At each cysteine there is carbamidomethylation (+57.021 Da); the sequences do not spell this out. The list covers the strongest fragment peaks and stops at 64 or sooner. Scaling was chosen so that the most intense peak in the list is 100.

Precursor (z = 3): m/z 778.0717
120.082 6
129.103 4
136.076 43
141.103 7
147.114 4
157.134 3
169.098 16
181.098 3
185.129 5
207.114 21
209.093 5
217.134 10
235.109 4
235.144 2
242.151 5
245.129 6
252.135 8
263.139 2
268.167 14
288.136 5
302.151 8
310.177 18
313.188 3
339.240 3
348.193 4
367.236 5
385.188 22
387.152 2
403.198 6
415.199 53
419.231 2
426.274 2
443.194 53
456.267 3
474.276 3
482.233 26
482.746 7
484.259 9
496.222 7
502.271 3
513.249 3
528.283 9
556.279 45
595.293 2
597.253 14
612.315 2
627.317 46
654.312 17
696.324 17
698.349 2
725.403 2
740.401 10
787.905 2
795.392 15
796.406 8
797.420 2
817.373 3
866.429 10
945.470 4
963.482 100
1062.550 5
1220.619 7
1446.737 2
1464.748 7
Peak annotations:
- 147.114: y1
- 310.177: y2
- 597.253: y5
- 696.324: y6
- 795.392: y7
- 866.429: y8
- 963.482: y9
- 1062.550: y10
- 1220.619: y12
- 1464.748: y14
- 209.093: b2
- 443.194: b4
- 556.279: b5
- 627.317: b6
- 740.401: b7
- 129.103: y1-H2O
- 945.470: y9-H2O
- 1446.737: y14-H2O
- 787.905: y15-H2O²⁺
- 181.098: a2
- 252.135: a3
- 415.199: a4
- 528.283: a5
- 141.103: PA-CO internal
- 157.134: LA-CO internal
- 169.098: PA internal
- 185.129: LA internal
- 207.114: AY-CO internal
- 217.134: PF-CO internal
- 235.109: AY internal
- 242.151: LQ internal
- 245.129: PF internal
- 268.167: VPA internal
- 302.151: PFG internal
- 313.188: ALQ internal
- 348.193: AYL internal
- 367.236: VPAV internal
- 387.152: VDGD internal
- 403.198: PFGT internal
- 419.231: AYLA internal
- 426.274: LALQ internal
- 502.271: PFGTV internal
- 120.082: immonium F
- 136.076: immonium Y
Peptide candidates:
1. [Gln->pyro-Glu]-QPAYLALQPFGTVPAVVDGDYK [99%]
Modifications: cyclisation to pyroglutamate on the N-terminus | Elemental formula: C110H162N24O32 | Calculated mass: 2331.1787 Da | Matched intensity: 83% | Backbone bonds with an ion: 15 of 21 | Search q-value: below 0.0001 | Species: Arabidopsis thaliana | Measured neutral mass: 2331.193 Da

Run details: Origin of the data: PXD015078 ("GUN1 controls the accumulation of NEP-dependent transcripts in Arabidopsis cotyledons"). Organism(s): Arabidopsis thaliana. Sample conditions: strain: Col-0; genotype: wild type; material: seedlings (cotyledons); treatment: none (no lincomycin); time: 6 days after sowing; extract: soluble protein fraction. Digestion: trypsin. Run on Q Exactive.